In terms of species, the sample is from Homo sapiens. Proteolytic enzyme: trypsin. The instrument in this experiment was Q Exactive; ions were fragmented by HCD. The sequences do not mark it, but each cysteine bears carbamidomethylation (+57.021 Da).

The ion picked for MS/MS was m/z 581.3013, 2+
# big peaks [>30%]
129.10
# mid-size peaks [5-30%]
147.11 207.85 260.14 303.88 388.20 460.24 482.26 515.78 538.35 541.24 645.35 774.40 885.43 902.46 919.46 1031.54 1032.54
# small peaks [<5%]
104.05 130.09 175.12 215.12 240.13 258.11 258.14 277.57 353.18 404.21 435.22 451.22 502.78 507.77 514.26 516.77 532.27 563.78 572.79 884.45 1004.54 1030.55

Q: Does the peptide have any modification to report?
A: None to report.

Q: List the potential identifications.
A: MKQEIQQEK (high, 99%)

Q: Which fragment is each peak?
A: imm(M) = 104.05; y1-H2O = 129.10; y1-NH3 = 130.09; y1 = 147.11; y2-H2O = 258.14; b2 = 260.14; b3 = 388.20; y3 = 404.21; y4-H2O = 514.26; y8 2+ = 515.78; y4 = 532.27; y5 = 645.35; y6 = 774.40; y7-H2O = 884.45; y7-NH3 = 885.43; y7 = 902.46; y8 = 1030.55

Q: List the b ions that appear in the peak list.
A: b2 and b3.

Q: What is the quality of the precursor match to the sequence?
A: We calculate m/z 581.3003, so the error is +1.8 ppm.

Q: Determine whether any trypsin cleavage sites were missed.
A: 1 left uncut: after K2.

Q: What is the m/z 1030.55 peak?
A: m/z 1030.55 is due to y8, that is, the last 8 residues (KQEIQQEK), charge 1+.